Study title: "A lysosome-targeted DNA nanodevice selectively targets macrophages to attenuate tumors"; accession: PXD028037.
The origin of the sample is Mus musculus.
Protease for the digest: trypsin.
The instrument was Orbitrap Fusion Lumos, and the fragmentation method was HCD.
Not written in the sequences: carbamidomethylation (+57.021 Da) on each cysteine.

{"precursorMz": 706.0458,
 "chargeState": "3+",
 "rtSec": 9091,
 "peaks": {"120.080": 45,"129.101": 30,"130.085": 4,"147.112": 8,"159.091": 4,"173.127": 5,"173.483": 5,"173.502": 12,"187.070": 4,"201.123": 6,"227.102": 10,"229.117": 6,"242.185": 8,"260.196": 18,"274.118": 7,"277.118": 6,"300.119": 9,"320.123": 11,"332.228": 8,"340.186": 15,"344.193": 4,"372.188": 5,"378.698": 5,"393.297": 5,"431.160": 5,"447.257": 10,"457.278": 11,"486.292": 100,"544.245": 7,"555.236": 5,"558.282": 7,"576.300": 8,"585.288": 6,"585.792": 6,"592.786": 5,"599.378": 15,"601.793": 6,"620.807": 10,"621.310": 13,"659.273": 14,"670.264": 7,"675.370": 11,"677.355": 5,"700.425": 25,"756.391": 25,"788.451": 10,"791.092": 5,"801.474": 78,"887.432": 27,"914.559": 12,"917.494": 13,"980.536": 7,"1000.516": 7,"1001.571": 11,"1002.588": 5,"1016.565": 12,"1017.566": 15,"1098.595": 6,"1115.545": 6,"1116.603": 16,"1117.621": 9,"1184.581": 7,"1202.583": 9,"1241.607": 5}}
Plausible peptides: {"LKGSAPSDMLDSLTTIPELK": "99%"}
Calculated monoisotopic mass: 2115.1133 Da
Precursor mass error: +1.1 ppm
Intensity explained: 64%
Bond coverage: 13 of 19
From protein: Fermitin family homolog 3 (Fermt3, Q8K1B8)
Stretches of unproven order: L1-K2, G3-A5, P6-D8, P17-E18
Peak assignments: 147.11 [y1+ +K] | 260.20 [y2+ +L] | 486.29 [y4+ +PE] | 599.38 [y5+ +I] | 700.43 [y6+ +T] | 801.47 [y7+ +T] | 914.56 [y8+ +L] | 1116.60 [y10+ +DS] | 242.19 [b2+ +LK] | 457.28 [b5+ +GSA] | 756.39 [b8+ +PSD] | 378.70 [b8++] | 887.43 [b9+ +M] | 1000.52 [b10+ +L] | 1115.55 [b11+ +D] | 558.28 [b11++] | 1202.58 [b12+ +S] | 601.79 [b12++] | 129.10 [y1-H2O+] | 130.09 [y1-NH3+] | 1098.60 [y10-H2O+] | 1184.58 [b12-H2O+] | 592.79 [b12-H2O++] | 173.13 [internal SL-CO] | 201.12 [internal SL] | 227.10 [internal PE] | 300.12 [internal PSD] | 340.19 [internal IPE] | 344.19 [internal KGSA] | 431.16 [internal PSDM] | 544.25 [internal PSDML] | 659.27 [internal PSDMLD]